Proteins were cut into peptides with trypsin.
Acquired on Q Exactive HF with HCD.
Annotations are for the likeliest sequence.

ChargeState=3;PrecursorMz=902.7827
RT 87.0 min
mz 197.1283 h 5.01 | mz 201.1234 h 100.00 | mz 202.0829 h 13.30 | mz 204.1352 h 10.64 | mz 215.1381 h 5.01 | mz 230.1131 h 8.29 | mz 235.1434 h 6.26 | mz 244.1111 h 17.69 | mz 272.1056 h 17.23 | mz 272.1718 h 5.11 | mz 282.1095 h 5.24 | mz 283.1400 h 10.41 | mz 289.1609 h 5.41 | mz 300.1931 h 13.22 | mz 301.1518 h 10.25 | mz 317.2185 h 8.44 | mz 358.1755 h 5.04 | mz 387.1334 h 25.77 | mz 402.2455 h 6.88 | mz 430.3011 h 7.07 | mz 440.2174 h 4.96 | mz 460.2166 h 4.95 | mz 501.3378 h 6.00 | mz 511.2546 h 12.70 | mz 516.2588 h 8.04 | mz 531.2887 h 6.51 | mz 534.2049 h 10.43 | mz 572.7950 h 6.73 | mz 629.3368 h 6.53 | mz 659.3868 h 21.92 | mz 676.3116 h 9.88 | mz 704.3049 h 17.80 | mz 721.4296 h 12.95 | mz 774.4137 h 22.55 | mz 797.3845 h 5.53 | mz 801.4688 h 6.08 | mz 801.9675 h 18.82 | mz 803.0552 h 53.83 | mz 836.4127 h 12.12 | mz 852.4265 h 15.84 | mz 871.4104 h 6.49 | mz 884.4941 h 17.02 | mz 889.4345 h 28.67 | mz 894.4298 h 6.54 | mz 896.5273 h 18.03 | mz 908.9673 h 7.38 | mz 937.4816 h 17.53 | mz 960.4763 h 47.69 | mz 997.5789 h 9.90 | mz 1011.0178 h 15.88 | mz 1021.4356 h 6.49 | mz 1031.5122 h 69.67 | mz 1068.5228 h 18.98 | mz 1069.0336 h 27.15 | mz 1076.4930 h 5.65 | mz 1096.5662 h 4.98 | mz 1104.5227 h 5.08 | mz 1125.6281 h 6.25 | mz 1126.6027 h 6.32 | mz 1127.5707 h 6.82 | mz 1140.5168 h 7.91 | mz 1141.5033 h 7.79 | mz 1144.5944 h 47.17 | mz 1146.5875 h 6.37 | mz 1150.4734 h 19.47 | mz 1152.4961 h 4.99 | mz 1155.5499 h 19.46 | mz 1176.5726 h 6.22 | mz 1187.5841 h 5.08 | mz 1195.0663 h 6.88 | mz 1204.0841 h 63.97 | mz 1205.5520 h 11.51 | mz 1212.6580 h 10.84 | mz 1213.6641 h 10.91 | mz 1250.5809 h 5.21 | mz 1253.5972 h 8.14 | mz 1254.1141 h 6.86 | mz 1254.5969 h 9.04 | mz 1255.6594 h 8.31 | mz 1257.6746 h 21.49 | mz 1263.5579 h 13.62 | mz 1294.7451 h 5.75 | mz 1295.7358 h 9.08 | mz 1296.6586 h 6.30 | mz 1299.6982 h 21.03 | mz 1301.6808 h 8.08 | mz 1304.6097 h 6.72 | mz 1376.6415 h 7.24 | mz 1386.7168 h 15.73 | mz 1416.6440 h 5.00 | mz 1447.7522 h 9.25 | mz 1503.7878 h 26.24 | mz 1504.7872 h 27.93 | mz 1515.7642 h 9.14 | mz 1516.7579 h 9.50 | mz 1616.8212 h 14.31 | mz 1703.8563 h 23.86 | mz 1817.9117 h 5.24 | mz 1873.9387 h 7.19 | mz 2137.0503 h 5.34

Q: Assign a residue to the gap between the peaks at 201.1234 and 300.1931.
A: A gap of 99.0697 fits valine (V), residue mass 99.0684.

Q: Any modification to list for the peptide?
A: Yep: propionamide on C5.

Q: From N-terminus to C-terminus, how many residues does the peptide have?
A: It contains 24 residues.

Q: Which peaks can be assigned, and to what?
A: 289.1609 is y2 +NR | 402.2455 is y3 +L | 531.2887 is y4 +E | 659.3868 is y5 +K | 774.4137 is y6 +D | 889.4345 is y7 +D | 960.4763 is y8 +A | 1031.5122 is y9 +A | 516.2588 is y9^2+ | 1144.5944 is y10 +L | 572.7950 is y10^2+ | 1257.6746 is y11 +I | 629.3368 is y11^2+ | 1386.7168 is y12 +E | 1515.7642 is y13 +E | 1616.8212 is y14 +T | 1703.8563 is y15 +S | 852.4265 is y15^2+ | 908.9673 is y16^2+ +L | 1873.9387 is y17 +G | 937.4816 is y17^2+ | 1011.0178 is y18^2+ +F | 1068.5228 is y19^2+ +D | 1155.5499 is y20^2+ +C(+71.04) | 1204.0841 is y21^2+ +P | 803.0552 is y21^3+ | 1253.5972 is y22^2+ +V | 201.1234 is b2 +TV | 300.1931 is b3 +V | 1817.9117 is b17 | 871.4104 is y7-18 | 1126.6027 is y10-18 | 1127.5707 is y10-17 | 1195.0663 is y21-18^2+ | 197.1283 is int VP | 244.1111 is int PC(+71.04)-28 | 272.1056 is int PC(+71.04) | 387.1334 is int PC(+71.04)D | 534.2049 is int PC(+71.04)DF | 704.3049 is int PC(+71.04)DFGL | 1069.0336 is y19^2+ 13C | 1516.7579 is y13 13C

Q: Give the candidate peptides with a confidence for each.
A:
1. TVVPC(+71.04)DFGLSTEEILAADDKELNR: firm, 99%